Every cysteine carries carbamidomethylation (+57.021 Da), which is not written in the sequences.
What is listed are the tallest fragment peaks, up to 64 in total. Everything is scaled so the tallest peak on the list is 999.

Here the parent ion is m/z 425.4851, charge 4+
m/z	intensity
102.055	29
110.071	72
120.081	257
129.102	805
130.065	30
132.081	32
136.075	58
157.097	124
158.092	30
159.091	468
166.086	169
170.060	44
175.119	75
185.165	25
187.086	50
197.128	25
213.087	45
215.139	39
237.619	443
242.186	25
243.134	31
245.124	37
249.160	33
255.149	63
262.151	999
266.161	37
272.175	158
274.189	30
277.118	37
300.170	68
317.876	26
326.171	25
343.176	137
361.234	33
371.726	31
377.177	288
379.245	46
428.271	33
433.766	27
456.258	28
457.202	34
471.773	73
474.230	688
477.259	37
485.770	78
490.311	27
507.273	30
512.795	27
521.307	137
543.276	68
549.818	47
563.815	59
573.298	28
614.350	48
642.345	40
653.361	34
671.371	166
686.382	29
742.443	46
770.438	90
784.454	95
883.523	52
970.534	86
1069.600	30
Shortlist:
1. GVWLKN(+0.98)GKELVPDSR, probability 90%
Explained intensity: 67%
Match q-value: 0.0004
Species: Homo sapiens
Neutral mass: 1697.911 Da
Order taken from the database: G1-V2, K5-E9
Ion assignments:
- E immonium, 102.06
- a(2), 129.10
- b(2), 157.10
- y(1)-NH3, 158.09
- W immonium, 159.09
- y(1), 175.12
- internal VP, 197.13
- internal PD, 213.09
- internal EL-CO, 215.14
- y(4)²⁺, 237.62
- internal LK, 242.19
- internal EL, 243.13
- y(2)-NH3, 245.12
- y(2), 262.15
- internal WL-CO, 272.18
- internal WL, 300.17
- b(3), 343.18
- y(3), 377.18
- b(4), 456.26
- y(4)-NH3, 457.20
- y(4), 474.23
- b(9)²⁺, 507.27
- b(10)²⁺, 563.82
- y(5), 573.30
- b(12)-NH3²⁺, 653.36
- y(6), 686.38

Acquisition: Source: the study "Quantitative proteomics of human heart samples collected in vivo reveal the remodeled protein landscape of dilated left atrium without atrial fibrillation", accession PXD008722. The sample comes from Homo sapiens. Experimental condition: material: right atrium biopsy; clinical group: mitral valve regurgitation; fraction: 5. For digestion, trypsin was used. Instrument and fragmentation method: Q Exactive, HCD.